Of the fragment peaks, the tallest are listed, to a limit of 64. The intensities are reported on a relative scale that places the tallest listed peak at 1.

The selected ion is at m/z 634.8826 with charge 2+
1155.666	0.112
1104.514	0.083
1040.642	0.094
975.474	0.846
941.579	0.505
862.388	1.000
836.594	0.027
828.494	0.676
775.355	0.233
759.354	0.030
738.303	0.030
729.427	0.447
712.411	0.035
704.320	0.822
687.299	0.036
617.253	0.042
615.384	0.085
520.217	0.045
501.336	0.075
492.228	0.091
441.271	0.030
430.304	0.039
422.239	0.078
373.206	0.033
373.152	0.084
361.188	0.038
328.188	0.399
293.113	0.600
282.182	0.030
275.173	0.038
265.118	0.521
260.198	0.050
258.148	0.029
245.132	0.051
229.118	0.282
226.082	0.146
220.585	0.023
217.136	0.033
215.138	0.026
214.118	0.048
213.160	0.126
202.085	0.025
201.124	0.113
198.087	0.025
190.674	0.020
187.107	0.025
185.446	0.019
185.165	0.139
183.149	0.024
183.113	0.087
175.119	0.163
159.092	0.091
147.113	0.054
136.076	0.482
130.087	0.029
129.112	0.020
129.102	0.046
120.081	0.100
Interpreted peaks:
y_1 +K	147.113
y_2 +L	260.198
y_4 +GI	430.304
y_5 +A	501.336
y_6 +N	615.384
y_7 +N	729.427
y_8 +V	828.494
y_9 +L	941.579
y_10 +V	1040.642
y_11 +D	1155.666
b_2 +LD	229.118
b_3 +V	328.188
b_4 +L	441.271
y_1-H2O	129.102
y_1-NH3	130.087
a_2	201.124
Peptide matches:
1. LDVLVNNAGILK - 99%
Calculated monoisotopic mass: 1267.7500 Da
Precursor mass error: +0.5 ppm
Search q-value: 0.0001
Observed mass: 1267.751 Da

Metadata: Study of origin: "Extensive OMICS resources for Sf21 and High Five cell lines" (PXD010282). Species in the dataset: Spodoptera frugiperda and Trichoplusia ni. Conditions of this sample: strain: High Five; material: cells; extract: tryptic peptides, high pH reversed-phase prefractionated; method: MaxQuant Andromeda peak list, HCD FTMS. The digesting enzyme was trypsin. Fragment m/z values are singly charged equivalents where a charge could be assigned, and as recorded otherwise.